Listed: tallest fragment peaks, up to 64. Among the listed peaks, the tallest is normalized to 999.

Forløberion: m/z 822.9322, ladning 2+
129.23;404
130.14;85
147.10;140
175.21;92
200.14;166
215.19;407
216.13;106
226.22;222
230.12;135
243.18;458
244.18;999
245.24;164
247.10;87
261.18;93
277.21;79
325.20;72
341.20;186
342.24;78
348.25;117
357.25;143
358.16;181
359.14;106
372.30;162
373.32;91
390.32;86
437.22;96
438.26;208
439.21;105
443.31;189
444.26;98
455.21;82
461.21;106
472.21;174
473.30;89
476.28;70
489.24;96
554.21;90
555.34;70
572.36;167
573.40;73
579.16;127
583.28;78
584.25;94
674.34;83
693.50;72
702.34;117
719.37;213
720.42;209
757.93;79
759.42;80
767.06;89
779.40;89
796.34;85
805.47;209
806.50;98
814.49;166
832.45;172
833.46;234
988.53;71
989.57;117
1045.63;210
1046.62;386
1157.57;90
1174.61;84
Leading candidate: IENDQGGVIFEAKPK
ID confidence: 0.99
Modifications: none
Intensity explained: 45%
Backbone bonds with an ion: 12 of 14
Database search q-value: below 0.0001
Precursor neutral mass: 1643.850 Da
Ion assignments:
129.23;404 <y1-H2O>
130.14;85 <none>
147.10;140 <y1>
175.21;92 <none>
200.14;166 <none>
215.19;407 <a2>
216.13;106 <none>
226.22;222 <none>
230.12;135 <none>
243.18;458 <b2>
244.18;999 <y2>
245.24;164 <none>
247.10;87 <none>
261.18;93 <none>
277.21;79 <none>
325.20;72 <none>
341.20;186 <none>
342.24;78 <none>
348.25;117 <none>
357.25;143 <b3>
358.16;181 <none>
359.14;106 <none>
372.30;162 <y3>
373.32;91 <none>
390.32;86 <none>
437.22;96 <none>
438.26;208 <none>
439.21;105 <none>
443.31;189 <y4>
444.26;98 <none>
455.21;82 <b4-NH3>
461.21;106 <none>
472.21;174 <b4>
473.30;89 <none>
476.28;70 <none>
489.24;96 <none>
554.21;90 <none>
555.34;70 <none>
572.36;167 <y5>
573.40;73 <y5+i>
579.16;127 <none>
583.28;78 <b5-NH3>
584.25;94 <none>
674.34;83 <none>
693.50;72 <none>
702.34;117 <y6-NH3 or y13²⁺>
719.37;213 <y6>
720.42;209 <none>
757.93;79 <none>
759.42;80 <none>
767.06;89 <none>
779.40;89 <none>
796.34;85 <b8-NH3>
805.47;209 <none>
806.50;98 <none>
814.49;166 <none>
832.45;172 <y7>
833.46;234 <none>
988.53;71 <y9>
989.57;117 <none>
1045.63;210 <y10>
1046.62;386 <none>
1157.57;90 <none>
1174.61;84 <a11>

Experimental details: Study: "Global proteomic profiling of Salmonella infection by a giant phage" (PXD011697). Species of origin: Salmonella phage SPN3US. The sample was digested using trypsin. MS instrument: Orbitrap Fusion Lumos. The fragment scans are low resolution (about ±0.5 m/z).